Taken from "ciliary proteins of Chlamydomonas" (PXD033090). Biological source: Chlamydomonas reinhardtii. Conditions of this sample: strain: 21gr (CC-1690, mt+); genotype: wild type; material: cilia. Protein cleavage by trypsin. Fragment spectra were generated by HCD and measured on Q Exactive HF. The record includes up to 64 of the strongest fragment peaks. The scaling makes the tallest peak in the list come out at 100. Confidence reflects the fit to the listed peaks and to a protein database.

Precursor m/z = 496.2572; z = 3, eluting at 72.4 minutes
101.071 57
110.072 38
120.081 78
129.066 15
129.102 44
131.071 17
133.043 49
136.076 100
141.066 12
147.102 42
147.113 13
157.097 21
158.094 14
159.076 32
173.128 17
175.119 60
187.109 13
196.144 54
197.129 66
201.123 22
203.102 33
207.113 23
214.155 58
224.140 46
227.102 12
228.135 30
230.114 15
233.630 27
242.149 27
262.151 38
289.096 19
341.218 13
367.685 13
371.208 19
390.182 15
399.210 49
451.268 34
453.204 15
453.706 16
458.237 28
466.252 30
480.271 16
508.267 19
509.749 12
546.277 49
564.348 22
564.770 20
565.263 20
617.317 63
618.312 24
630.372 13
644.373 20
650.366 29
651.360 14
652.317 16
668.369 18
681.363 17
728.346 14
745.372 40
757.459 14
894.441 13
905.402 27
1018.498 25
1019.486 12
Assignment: QLVQLC[Carbamidomethyl]QAFHSR
Assignment confidence: 99%
Chemical formula: C64H103N21O18S
Intensity explained: 51%
Bond coverage: 10 of 11
From protein: AAA+ ATPase domain-containing protein (CHLRE_16g685450v5, A0A2K3CUR8)
Residues the ladder does not order: Q1-L2
Annotation:
101.071 57 a1
110.072 38 imm(H)
120.081 78 imm(F)
129.066 15 unassigned
129.102 44 unassigned
131.071 17 unassigned
133.043 49 imm(C(cam))
136.076 100 unassigned
141.066 12 unassigned
147.102 42 unassigned
147.113 13 unassigned
157.097 21 unassigned
158.094 14 y1-NH3
159.076 32 unassigned
173.128 17 unassigned
175.119 60 y1
187.109 13 unassigned
196.144 54 unassigned
197.129 66 unassigned
201.123 22 unassigned
203.102 33 unassigned
207.113 23 unassigned
214.155 58 a2
224.140 46 b2-H2O
227.102 12 unassigned
228.135 30 VQ internal
230.114 15 unassigned
233.630 27 unassigned
242.149 27 b2
262.151 38 y2
289.096 19 C[Carbamidomethyl]Q internal
341.218 13 b3
367.685 13 unassigned
371.208 19 unassigned
390.182 15 unassigned
399.210 49 y3
451.268 34 b4-H2O
453.204 15 y7^2
453.706 16 y7^2 13C
458.237 28 unassigned
466.252 30 unassigned
480.271 16 unassigned
508.267 19 unassigned
509.749 12 y8^2
546.277 49 y4
564.348 22 b5-H2O
564.770 20 y9-H2O^2
565.263 20 y9-NH3^2
617.317 63 y5
618.312 24 unassigned
630.372 13 unassigned
644.373 20 unassigned
650.366 29 unassigned
651.360 14 unassigned
652.317 16 unassigned
668.369 18 unassigned
681.363 17 unassigned
728.346 14 y6-NH3
745.372 40 y6
757.459 14 unassigned
894.441 13 unassigned
905.402 27 y7
1018.498 25 y8
1019.486 12 unassigned